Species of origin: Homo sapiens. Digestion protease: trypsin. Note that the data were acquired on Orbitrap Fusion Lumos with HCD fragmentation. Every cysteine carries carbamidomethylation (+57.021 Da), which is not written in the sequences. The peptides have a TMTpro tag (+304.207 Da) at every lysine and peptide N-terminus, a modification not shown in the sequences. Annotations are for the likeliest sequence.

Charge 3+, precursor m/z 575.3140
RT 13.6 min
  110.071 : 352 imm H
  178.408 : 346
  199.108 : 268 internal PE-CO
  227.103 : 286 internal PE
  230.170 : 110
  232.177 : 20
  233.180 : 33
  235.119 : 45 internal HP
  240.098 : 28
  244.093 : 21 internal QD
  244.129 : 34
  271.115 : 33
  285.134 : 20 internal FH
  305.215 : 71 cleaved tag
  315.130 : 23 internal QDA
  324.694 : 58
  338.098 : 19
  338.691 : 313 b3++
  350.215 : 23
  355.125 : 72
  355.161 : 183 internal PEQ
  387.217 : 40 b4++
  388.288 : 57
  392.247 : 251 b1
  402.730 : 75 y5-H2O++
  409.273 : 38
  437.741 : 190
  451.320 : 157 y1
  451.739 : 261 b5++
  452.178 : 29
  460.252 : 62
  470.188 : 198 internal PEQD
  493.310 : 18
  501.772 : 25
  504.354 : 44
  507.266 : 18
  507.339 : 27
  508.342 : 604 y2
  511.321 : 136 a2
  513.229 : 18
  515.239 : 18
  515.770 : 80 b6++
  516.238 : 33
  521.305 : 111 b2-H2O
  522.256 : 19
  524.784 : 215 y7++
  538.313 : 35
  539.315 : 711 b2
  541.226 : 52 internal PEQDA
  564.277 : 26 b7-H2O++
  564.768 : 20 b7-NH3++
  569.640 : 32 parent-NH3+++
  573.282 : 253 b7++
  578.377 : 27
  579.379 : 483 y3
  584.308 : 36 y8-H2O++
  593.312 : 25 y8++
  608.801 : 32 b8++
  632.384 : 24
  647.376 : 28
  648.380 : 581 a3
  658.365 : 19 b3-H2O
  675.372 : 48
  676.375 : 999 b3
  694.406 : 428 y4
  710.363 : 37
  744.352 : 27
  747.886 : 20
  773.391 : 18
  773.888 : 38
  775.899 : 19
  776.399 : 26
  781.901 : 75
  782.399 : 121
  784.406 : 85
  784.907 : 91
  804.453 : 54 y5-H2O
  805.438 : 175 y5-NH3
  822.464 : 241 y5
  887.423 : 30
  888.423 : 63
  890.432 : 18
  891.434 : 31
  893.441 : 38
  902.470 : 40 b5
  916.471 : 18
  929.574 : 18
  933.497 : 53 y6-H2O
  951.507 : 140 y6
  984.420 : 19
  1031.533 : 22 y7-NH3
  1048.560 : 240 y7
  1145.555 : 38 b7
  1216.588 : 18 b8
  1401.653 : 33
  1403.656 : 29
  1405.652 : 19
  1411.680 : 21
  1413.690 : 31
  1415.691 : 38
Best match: SFHPEQDAGK
Certainty: 0.99
Other candidates: n/a
Calculated mass: 1722.9186 Da; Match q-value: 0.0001; From protein: WD repeat-containing protein 18 (WDR18, Q9BV38); Organism: Homo sapiens; Residues whose order the peaks leave open: none